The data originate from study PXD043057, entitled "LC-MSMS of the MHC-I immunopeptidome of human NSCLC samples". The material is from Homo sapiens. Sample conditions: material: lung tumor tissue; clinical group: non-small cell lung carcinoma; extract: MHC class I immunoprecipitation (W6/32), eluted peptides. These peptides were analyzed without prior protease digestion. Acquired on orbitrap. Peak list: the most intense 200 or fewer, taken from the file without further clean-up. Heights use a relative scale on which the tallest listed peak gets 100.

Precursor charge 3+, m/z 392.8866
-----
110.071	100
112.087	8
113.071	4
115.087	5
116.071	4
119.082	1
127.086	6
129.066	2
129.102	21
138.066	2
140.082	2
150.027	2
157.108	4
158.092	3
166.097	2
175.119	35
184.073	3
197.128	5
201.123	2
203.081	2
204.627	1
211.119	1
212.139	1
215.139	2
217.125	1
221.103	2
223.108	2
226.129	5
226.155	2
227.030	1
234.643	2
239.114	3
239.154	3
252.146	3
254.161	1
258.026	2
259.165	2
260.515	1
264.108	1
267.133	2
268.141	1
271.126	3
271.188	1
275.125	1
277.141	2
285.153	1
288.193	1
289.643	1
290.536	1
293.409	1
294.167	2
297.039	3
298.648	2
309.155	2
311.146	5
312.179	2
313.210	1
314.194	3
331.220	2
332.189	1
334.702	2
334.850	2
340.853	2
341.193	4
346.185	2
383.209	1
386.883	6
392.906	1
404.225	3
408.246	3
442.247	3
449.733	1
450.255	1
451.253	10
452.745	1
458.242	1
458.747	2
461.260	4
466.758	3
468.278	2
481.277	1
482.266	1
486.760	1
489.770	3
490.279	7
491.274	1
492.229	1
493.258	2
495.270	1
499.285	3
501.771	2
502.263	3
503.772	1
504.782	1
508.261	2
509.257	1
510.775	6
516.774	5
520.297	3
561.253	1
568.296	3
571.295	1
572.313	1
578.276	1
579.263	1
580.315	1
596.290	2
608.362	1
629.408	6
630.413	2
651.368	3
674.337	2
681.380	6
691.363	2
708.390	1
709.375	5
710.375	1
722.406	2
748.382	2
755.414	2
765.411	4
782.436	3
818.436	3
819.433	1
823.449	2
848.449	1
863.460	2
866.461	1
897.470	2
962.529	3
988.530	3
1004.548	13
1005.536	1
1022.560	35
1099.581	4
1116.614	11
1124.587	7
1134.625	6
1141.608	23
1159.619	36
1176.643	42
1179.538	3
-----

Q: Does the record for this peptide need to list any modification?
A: No modification to report.

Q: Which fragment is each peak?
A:
- y1, 175.12
- y2, 331.22
- y3, 468.28
- y3++, 234.64
- y5++, 334.70
- y6, 782.44
- y8++, 520.30
- b2, 239.11
- b4, 509.26
- b5, 596.29
- b5++, 298.65
- b6, 709.38
- b8++, 501.77
- y1-H2O, 157.11
- y1-NH3, 158.09
- y2-H2O, 313.21
- y2-NH3, 314.19
- y3-NH3, 451.25
- y3-NH3++, 226.13
- y5-NH3, 651.37
- y6-NH3, 765.41
- y6-NH3++, 383.21
- y7-NH3++, 461.26
- y8-NH3, 1022.56
- b2-H2O, 221.10
- b4-NH3, 492.23
- b5-H2O, 578.28
- b5-NH3, 579.26
- b5-H2O++, 289.64
- b6-H2O, 691.36
- b6-H2O++, 346.19
- b8-NH3++, 493.26
- a2, 211.12
- a5, 568.30
- a6, 681.38
- prec-H2O+++, 386.88
- prec, 1176.64
- int. SL, 201.12
- int. HR, 294.17
- imm(H), 110.07
- imm(R-NH3), 112.09
- b6 isotope, 710.38

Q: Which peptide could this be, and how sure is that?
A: HTRNSLHRR (very strong, 99%)

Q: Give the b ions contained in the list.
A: b2, b4, b5, b6 and b8.